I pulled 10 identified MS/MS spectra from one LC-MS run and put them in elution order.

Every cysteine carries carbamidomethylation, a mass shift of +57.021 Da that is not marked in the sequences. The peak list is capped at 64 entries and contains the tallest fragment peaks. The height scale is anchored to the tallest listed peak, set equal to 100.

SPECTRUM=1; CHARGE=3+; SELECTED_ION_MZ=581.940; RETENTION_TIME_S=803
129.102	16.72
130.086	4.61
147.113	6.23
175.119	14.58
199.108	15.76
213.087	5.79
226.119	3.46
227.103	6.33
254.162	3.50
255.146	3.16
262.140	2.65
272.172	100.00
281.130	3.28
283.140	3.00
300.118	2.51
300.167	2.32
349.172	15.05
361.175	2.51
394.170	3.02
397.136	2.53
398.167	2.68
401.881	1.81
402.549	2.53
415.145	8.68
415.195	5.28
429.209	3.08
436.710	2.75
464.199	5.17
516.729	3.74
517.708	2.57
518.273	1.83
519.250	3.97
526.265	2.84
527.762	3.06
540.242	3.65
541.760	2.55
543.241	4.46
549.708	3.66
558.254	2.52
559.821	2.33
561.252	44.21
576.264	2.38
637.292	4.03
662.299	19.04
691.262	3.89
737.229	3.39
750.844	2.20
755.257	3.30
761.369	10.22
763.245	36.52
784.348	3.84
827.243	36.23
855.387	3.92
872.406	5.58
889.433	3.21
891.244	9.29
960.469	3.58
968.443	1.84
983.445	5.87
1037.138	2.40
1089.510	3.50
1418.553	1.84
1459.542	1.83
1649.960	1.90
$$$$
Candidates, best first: {"PEGNKEEAQVTPDSDK": "99%"}
Theoretical neutral mass: 1742.7959 Da
Explained intensity: 43%
Backbone bonds with an ion: 13 of 15
Assigned peaks: 129.102 y1-H2O, 130.086 y1-NH3, 147.113 y1, 199.108 a2, 227.103 b2, 262.140 y2, 281.130 y5++, 300.118 PDS internal, 300.167 GNK internal, 349.172 y3, 398.167 b4, 415.145 PDSD internal, 429.209 EGNK internal, 464.199 y4, 526.265 b5, 541.760 b10++, 543.241 y5-H2O, 561.252 y5, 576.264 p-NH3+++, 637.292 b6-H2O, 662.299 y6, 750.844 y14-NH3++, 761.369 y7, 784.348 b7, 855.387 b8, 872.406 y8-NH3, 889.433 y8, 960.469 y9, 983.445 b9, 1089.510 y10

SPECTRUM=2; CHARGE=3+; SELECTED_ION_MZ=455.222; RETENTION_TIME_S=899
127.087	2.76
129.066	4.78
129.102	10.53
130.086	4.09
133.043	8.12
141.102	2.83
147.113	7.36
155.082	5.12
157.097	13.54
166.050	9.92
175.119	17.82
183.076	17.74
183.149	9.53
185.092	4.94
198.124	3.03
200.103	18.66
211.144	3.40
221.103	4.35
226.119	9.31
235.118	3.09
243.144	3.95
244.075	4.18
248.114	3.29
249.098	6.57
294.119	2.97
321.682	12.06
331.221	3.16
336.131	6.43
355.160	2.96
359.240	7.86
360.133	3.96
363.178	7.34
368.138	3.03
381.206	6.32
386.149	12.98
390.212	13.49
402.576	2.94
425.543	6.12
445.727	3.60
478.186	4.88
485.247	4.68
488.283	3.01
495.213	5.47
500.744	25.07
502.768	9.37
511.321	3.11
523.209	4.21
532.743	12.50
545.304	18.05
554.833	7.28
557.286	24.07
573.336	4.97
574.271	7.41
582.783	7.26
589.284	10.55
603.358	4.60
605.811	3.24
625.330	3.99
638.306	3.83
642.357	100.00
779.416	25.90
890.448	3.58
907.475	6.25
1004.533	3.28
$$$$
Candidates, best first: {"AQCPQHPGEALR": "99%"}
Theoretical neutral mass: 1362.6463 Da
Explained intensity: 60%
Backbone bonds with an ion: 9 of 11
Assigned peaks: 127.087 PG-CO internal, 133.043 imm. C(cam), 155.082 PG internal, 175.119 y1, 183.076 b2-NH3, 198.124 PQ-CO internal, 200.103 b2, 226.119 PQ internal, 235.118 HP internal, 321.682 y6++, 355.160 PGEA internal, 359.240 y3, 360.133 b3, 363.178 PQH internal, 381.206 y7-H2O++, 386.149 QCP internal, 390.212 y7++, 445.727 y8-NH3++, 488.283 y4, 502.768 y9++, 523.209 CPQH internal, 545.304 y5, 574.271 y10-NH3++, 582.783 y10++, 625.330 y6-NH3, 642.357 y6, 779.416 y7, 890.448 y8-NH3, 907.475 y8, 1004.533 y9

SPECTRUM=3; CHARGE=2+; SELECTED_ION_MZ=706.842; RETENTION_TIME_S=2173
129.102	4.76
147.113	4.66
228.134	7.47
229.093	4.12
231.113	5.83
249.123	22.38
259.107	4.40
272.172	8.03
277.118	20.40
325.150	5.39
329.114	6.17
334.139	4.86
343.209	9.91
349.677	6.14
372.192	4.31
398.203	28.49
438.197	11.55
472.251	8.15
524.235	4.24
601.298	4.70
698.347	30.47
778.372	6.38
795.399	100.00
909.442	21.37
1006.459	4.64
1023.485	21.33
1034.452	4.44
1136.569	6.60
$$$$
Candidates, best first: {"EFLNNPPEEAPR": "99%"}
Theoretical neutral mass: 1411.6732 Da
Explained intensity: 90%
Backbone bonds with an ion: 9 of 11
Assigned peaks: 228.134 LN internal, 229.093 NN internal, 249.123 a2, 259.107 b2-H2O, 272.172 y2, 277.118 b2, 343.209 y3, 349.677 y6++, 372.192 b3-H2O, 398.203 y7++, 438.197 NPPE internal, 472.251 y4, 524.235 PPEEA internal, 601.298 y5, 698.347 y6, 778.372 y7-NH3, 795.399 y7, 909.442 y8, 1006.459 y9-NH3, 1023.485 y9, 1136.569 y10

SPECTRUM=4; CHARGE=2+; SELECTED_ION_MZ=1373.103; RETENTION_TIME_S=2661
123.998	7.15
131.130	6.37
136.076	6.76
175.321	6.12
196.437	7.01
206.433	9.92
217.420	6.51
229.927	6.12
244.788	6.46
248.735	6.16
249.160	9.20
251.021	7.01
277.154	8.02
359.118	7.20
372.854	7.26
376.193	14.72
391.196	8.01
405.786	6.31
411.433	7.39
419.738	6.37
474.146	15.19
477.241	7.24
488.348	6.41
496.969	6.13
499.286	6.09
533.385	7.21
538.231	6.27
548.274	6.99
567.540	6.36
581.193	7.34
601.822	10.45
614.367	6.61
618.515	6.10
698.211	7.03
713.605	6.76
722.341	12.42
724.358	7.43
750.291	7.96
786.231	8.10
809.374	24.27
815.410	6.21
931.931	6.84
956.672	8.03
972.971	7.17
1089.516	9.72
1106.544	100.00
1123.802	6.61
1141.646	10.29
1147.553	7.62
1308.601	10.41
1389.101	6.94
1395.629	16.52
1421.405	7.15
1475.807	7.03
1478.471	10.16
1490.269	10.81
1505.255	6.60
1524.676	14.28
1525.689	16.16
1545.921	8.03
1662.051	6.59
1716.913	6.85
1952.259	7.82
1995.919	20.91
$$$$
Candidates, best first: {"YINDEDPSSSIESSDPSLSSSATSNR": "90%"}
Theoretical neutral mass: 2744.1897 Da
Explained intensity: 49%
Backbone bonds with an ion: 12 of 25
Assigned peaks: 136.076 imm. Y, 249.160 a2, 277.154 b2, 359.118 NDE internal, 376.193 y3, 391.196 b3, 474.146 NDED internal, 477.241 y4, 548.274 y5, 722.341 y7, 750.291 b6, 809.374 y8, 1089.516 y11-NH3, 1106.544 y11, 1308.601 y13, 1395.629 y14, 1524.676 y15, 1525.689 y15 isotope, 1995.919 y20

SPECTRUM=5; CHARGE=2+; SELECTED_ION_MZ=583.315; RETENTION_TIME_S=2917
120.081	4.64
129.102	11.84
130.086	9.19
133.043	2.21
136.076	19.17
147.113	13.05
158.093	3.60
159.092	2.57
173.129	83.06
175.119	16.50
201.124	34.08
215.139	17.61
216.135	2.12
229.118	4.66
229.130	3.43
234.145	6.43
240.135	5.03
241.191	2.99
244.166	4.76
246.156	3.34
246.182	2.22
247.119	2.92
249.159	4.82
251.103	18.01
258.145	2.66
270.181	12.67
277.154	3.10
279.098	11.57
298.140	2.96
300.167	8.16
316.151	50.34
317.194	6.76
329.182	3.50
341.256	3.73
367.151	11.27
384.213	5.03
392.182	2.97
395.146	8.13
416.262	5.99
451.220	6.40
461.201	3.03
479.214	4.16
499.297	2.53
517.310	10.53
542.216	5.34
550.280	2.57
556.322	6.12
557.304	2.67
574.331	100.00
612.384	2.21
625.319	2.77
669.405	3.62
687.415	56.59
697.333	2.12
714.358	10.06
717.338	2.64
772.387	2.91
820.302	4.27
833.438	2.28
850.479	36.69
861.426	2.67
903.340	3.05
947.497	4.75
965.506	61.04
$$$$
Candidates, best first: {"SLDYLGTVAAR": "99%"}
Theoretical neutral mass: 1164.6139 Da
Explained intensity: 78%
Backbone bonds with an ion: 9 of 10
Assigned peaks: 136.076 imm. Y, 158.093 y1-NH3, 173.129 a2, 175.119 y1, 201.124 b2, 229.118 LD internal, 229.130 y2-NH3, 240.135 GTV-H2O internal, 246.156 y2, 249.159 YL-CO internal, 251.103 DY-CO internal, 258.145 GTV internal, 277.154 YL internal, 279.098 DY internal, 298.140 b3-H2O, 300.167 y3-NH3, 316.151 b3, 317.194 y3, 329.182 GTVA internal, 392.182 LDY internal, 416.262 y4, 451.220 a4, 461.201 b4-H2O, 479.214 b4, 499.297 y5-H2O, 517.310 y5, 556.322 y6-H2O, 557.304 y6-NH3, 574.331 y6, 669.405 y7-H2O, 687.415 y7, 850.479 y8, 947.497 y9-H2O, 965.506 y9

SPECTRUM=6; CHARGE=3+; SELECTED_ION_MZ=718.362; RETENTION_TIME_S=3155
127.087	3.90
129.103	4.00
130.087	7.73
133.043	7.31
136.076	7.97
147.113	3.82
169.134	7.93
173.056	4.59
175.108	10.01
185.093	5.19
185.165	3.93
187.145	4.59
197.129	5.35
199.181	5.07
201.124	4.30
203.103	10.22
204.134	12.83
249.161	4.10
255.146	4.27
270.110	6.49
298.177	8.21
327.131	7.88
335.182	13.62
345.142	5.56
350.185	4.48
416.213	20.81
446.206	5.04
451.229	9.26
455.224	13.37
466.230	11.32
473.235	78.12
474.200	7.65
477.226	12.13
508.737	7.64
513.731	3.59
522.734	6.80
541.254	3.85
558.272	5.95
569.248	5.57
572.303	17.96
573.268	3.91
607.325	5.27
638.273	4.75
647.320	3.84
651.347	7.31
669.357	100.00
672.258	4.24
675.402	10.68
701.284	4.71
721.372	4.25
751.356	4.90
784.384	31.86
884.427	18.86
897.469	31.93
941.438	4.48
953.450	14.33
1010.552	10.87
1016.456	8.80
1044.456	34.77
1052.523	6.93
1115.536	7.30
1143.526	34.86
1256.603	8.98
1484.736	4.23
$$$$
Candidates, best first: {"TTLGPHNYCVILDPVGPDGK": "99%"}
Theoretical neutral mass: 2152.0623 Da
Explained intensity: 78%
Backbone bonds with an ion: 13 of 19
Assigned peaks: 129.103 y1-H2O, 130.087 y1-NH3, 133.043 imm. C(cam), 136.076 imm. Y, 147.113 y1, 169.134 PV-CO internal, 173.056 DG internal, 175.108 a2, 185.093 b2-H2O, 197.129 PV internal, 203.103 b2, 204.134 y2, 270.110 GPD internal, 298.177 b3-H2O, 327.131 GPDG internal, 335.182 y7++, 416.213 y4, 455.224 y5-H2O, 466.230 PVGPD internal, 473.235 y5, 513.731 b9-H2O++, 522.734 b9++, 572.303 y6, 607.325 b6, 651.347 y7-H2O, 669.357 y7, 672.258 PHNYC internal, 784.384 y8, 884.427 b8, 897.469 y9, 1010.552 y10, 1016.456 a9, 1044.456 b9, 1115.536 a10, 1143.526 b10, 1256.603 b11

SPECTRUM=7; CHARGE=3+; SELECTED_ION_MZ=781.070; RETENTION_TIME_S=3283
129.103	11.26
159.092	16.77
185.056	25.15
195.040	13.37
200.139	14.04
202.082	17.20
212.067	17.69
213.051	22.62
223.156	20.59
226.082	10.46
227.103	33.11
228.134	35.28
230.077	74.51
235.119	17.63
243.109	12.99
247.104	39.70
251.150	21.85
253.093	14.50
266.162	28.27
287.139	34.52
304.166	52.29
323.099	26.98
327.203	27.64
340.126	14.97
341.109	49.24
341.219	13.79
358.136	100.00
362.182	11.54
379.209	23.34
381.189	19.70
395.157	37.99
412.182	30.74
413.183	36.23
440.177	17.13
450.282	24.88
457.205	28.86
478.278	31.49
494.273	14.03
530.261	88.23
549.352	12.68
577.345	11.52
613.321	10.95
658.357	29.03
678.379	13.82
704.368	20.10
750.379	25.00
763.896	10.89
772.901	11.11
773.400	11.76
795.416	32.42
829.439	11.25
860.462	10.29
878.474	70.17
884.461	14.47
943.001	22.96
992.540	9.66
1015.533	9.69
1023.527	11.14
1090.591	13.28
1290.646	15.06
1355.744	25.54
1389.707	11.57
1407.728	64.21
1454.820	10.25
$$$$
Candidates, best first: {"DNQVVQLHPSTVLDHKPEWV": "99%"}
Theoretical neutral mass: 2340.1862 Da
Explained intensity: 70%
Backbone bonds with an ion: 11 of 19
Assigned peaks: 159.092 imm. W, 200.139 QV-CO internal, 202.082 a2, 212.067 b2-H2O, 213.051 b2-NH3, 223.156 LH-CO internal, 227.103 PE internal, 228.134 QV internal, 230.077 b2, 235.119 HP internal, 243.109 NQ internal, 251.150 LH internal, 253.093 DH internal, 266.162 HK internal, 304.166 y2, 327.203 QVV internal, 340.126 b3-H2O, 341.109 b3-NH3, 341.219 VQL internal, 358.136 b3, 379.209 QLH internal, 381.189 DHK internal, 413.183 PEW internal, 440.177 b4-NH3, 457.205 b4, 478.278 VQLH internal, 494.273 LDHK internal, 530.261 y4, 613.321 PSTVLD internal, 658.357 y5, 704.368 y12++, 763.896 y13-H2O++, 772.901 y13++, 773.400 y13++ isotope, 795.416 y6, 829.439 y14++, 884.461 y15-H2O++, 943.001 y16++, 992.540 y17++, 1023.527 y8, 1389.707 y12-H2O, 1407.728 y12

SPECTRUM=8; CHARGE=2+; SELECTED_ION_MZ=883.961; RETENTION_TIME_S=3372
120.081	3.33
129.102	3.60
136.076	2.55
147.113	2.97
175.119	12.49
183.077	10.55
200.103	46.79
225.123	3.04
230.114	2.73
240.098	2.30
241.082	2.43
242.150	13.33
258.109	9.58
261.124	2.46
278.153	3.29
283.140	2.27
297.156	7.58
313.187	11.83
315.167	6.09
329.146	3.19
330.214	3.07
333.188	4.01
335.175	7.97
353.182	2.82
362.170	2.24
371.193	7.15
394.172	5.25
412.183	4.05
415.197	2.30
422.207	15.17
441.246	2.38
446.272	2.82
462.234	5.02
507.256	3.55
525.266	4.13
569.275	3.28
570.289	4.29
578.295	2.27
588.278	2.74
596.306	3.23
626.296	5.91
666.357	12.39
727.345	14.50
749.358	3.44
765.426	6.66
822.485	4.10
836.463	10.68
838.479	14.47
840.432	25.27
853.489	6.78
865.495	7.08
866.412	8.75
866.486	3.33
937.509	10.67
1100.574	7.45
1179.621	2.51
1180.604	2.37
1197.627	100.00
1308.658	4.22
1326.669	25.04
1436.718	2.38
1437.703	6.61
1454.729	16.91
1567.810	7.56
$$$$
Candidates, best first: {"AQIQEPYTAVGYLASR": "99%"}
Theoretical neutral mass: 1765.8999 Da
Explained intensity: 65%
Backbone bonds with an ion: 12 of 15
Assigned peaks: 136.076 imm. Y, 175.119 y1, 183.077 b2-NH3, 200.103 b2, 230.114 QE-CO internal, 240.098 QE-H2O internal, 242.150 QI internal, 258.109 QE internal, 261.124 PY internal, 313.187 b3, 333.188 y3, 353.182 IQE-H2O internal, 362.170 PYT internal, 371.193 IQE internal, 441.246 b4, 446.272 y4, 570.289 b5, 666.357 y6, 765.426 y7, 836.463 y8, 937.509 y9, 1100.574 y10, 1179.621 y11-H2O, 1180.604 y11-NH3, 1197.627 y11, 1308.658 y12-H2O, 1326.669 y12, 1436.718 y13-H2O, 1437.703 y13-NH3, 1454.729 y13, 1567.810 y14

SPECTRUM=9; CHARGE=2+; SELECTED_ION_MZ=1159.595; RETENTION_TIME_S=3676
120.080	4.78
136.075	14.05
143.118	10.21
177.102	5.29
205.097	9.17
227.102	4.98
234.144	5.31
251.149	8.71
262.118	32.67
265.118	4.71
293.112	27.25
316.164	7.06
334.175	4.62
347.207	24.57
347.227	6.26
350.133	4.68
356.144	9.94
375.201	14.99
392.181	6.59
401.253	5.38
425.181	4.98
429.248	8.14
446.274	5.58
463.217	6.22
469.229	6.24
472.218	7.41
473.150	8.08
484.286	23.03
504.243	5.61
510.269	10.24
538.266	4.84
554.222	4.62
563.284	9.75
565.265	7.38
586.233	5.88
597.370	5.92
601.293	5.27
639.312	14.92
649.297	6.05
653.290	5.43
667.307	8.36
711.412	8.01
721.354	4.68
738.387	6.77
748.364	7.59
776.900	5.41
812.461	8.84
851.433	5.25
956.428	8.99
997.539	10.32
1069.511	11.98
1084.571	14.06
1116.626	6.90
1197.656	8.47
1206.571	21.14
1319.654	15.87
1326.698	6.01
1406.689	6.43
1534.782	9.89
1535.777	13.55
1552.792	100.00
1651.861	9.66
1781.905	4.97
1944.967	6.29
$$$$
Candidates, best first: {"GFGIYEVPEELSGQTNIHLSK": "90%"}
Theoretical neutral mass: 2317.1590 Da
Explained intensity: 70%
Backbone bonds with an ion: 16 of 20
Assigned peaks: 120.080 imm. F, 136.075 imm. Y, 177.102 a2, 205.097 b2, 227.102 PE internal, 234.144 y2, 251.149 IH internal, 262.118 b3, 265.118 YE-CO internal, 293.112 YE internal, 334.175 GIY internal, 347.207 a4, 347.227 y3, 356.144 PEE internal, 375.201 b4, 392.181 YEV internal, 463.217 GIYE internal, 469.229 PEEL internal, 484.286 y4, 510.269 a5, 538.266 b5, 597.370 y5, 639.312 a6, 649.297 b6-H2O, 667.307 b6, 711.412 y6, 748.364 b7-H2O, 776.900 y14++, 812.461 y7, 997.539 y9, 1084.571 y10, 1197.656 y11, 1326.698 y12, 1534.782 y14-H2O, 1535.777 y14-NH3, 1552.792 y14, 1651.861 y15

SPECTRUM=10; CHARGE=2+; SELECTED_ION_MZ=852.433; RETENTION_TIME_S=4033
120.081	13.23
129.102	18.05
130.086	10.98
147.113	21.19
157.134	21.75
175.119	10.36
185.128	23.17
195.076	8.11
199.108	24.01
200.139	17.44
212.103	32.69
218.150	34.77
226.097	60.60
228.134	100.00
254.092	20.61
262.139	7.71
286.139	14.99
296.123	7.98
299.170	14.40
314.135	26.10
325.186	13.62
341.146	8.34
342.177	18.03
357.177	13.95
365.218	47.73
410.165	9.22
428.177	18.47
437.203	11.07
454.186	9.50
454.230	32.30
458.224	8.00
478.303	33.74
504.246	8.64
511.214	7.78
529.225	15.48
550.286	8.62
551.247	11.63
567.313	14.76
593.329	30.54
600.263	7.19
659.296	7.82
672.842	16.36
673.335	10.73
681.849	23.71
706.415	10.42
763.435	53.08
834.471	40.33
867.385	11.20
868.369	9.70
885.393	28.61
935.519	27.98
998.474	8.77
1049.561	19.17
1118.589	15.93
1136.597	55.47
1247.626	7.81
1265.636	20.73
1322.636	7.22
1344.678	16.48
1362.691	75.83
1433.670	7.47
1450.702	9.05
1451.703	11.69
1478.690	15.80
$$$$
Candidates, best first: {"(carb)-ALNPESNTAGLDIFAK": "99%"}
Theoretical neutral mass: 1702.8526 Da
Explained intensity: 71%
Backbone bonds with an ion: 14 of 15
Assigned peaks: 120.081 imm. F, 129.102 y1-H2O, 130.086 y1-NH3, 147.113 y1, 200.139 a2, 212.103 NP internal, 218.150 y2, 228.134 b2, 286.139 GLD internal, 296.123 PES-H2O internal, 314.135 PES internal, 325.186 LNP internal, 341.146 NPE internal, 342.177 b3, 357.177 AGLD internal, 365.218 y3, 428.177 NPES internal, 454.230 LNPE internal, 478.303 y4, 529.225 PESNT internal, 551.247 b5-NH3, 593.329 y5, 600.263 PESNTA internal, 672.842 y13-H2O++, 673.335 y13-NH3++, 681.849 y13++, 706.415 y6, 763.435 y7, 834.471 y8, 935.519 y9, 1049.561 y10, 1118.589 y11-H2O, 1136.597 y11, 1247.626 y12-H2O, 1265.636 y12, 1344.678 y13-H2O, 1362.691 y13

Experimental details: Sample: Homo sapiens. The sample: clinical group: histologically normal; time: adult; material: CD4+ T cells; extract: basic reversed-phase peptide fractionation; method: basic reversed-phase fractionation, LTQ Orbitrap Elite; fraction: 24. Acquired with HCD fragmentation.